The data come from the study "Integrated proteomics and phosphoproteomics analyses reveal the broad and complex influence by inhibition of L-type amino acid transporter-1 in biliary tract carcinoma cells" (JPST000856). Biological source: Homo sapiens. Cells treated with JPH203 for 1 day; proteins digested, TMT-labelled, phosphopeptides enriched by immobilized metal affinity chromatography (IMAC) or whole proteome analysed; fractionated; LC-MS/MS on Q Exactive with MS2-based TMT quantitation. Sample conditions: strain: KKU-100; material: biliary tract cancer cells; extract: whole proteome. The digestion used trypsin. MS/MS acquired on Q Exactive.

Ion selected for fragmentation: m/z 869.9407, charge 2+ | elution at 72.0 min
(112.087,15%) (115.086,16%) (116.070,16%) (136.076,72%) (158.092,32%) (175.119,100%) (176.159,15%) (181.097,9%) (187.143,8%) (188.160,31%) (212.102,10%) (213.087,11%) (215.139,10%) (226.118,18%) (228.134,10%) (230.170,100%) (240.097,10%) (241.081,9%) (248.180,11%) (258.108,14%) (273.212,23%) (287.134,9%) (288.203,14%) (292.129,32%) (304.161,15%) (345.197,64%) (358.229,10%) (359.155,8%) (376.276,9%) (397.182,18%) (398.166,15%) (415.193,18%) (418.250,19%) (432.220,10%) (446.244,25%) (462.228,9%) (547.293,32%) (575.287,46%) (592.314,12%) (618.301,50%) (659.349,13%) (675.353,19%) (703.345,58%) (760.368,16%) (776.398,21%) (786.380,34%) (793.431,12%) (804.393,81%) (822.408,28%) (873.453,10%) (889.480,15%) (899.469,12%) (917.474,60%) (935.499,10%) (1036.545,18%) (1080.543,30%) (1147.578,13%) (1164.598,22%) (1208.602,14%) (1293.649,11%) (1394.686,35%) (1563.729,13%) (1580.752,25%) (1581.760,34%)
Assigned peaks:
* 175.119 = y(1)
* 304.161 = y(2)
* 432.220 = y(3)
* 659.349 = y(5)
* 822.408 = y(6)
* 935.499 = y(7)
* 1036.545 = y(8)
* 1164.598 = y(9)
* 1293.649 = y(10)
* 1394.686 = y(11)
* 345.197 = b(1)
* 446.244 = b(2)
* 575.287 = b(3)
* 703.345 = b(4)
* 804.393 = b(5)
* 917.474 = b(6)
* 1080.543 = b(7)
* 1208.602 = b(8)
* 158.092 = y(1)-NH3
* 287.134 = y(2)-NH3
* 415.193 = y(3)-NH3
* 1147.578 = y(9)-NH3
* 786.380 = b(5)-H2O
* 899.469 = b(6)-H2O
* 418.250 = a(2)
* 547.293 = a(3)
* 675.353 = a(4)
* 776.398 = a(5)
* 889.480 = a(6)
* 187.143 = int(TL-CO)
* 215.139 = int(TL)
* 228.134 = int(QV)
* 240.097 = int(EQ-H2O)
* 258.108 = int(EQ)
* 292.129 = int(YQ)
* 359.155 = int(TEQ)
* 112.087 = immonium R-NH3
* 136.076 = immonium Y
* 230.170 = intact tag
Possible sequences:
* (tmt)-DTEQTLYQVQER: 0.99
Modifications: a TMT 6/10/11-plex tag on the N-terminus | Calculated mass: 1737.8736 Da | Explained intensity: 73% | Cleavages seen: 11 of 11 | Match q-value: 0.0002 | Species: Homo sapiens | Measured neutral mass: 1737.867 Da | Order not shown by the fragments: none